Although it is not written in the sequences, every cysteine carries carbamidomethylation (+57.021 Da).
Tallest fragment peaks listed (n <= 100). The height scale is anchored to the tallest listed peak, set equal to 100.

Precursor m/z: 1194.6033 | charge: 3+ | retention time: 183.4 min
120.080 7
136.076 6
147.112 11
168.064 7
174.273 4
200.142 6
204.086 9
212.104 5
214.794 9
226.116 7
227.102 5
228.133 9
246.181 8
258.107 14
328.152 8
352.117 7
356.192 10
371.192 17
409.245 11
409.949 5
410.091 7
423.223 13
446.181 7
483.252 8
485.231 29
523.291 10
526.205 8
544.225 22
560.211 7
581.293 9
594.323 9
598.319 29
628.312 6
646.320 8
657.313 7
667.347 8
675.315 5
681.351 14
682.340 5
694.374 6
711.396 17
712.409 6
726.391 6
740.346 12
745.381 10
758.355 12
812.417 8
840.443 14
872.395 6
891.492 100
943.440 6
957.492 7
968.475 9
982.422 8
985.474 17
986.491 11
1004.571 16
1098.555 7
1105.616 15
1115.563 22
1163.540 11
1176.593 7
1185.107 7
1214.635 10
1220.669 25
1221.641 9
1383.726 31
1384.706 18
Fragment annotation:
* 120.08 = immonium F
* 136.08 = immonium Y
* 147.11 = y1
* 200.14 = a2
* 227.10 = int. PE
* 228.13 = b2
* 246.18 = y2
* 258.11 = int. QE
* 328.15 = int. PET
* 356.19 = b3
* 371.19 = int. LQE
* 409.25 = y3
* 483.25 = int. PLSAN
* 485.23 = b4
* 523.29 = y4
* 544.23 = int. PETTD
* 581.29 = b5-NH3
* 594.32 = y5
* 598.32 = b5
* 646.32 = int. PLSANY
* 681.35 = y6
* 694.37 = b6-NH3
* 711.40 = b6
* 840.44 = b7
* 891.49 = y8
* 1004.57 = y9
* 1098.56 = b9-NH3
* 1105.62 = y10
* 1115.56 = b9
* 1214.64 = b10
* 1220.67 = y11
* 1383.73 = y12
Peptide call: NLQEIIEQFVPETTDLTNLYDTLPLSANYVK, probability 90%
Mods: none; Chemical formula: C162H253N37O54; Precursor error: -8.6 ppm; Share of listed intensity explained: 63%; Bond coverage: 19 of 30

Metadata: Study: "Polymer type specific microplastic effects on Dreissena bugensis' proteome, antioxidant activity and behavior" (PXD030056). Derived from Dreissena rostriformis bugensis. The digesting enzyme was trypsin. Which instrument? Q Exactive HF-X.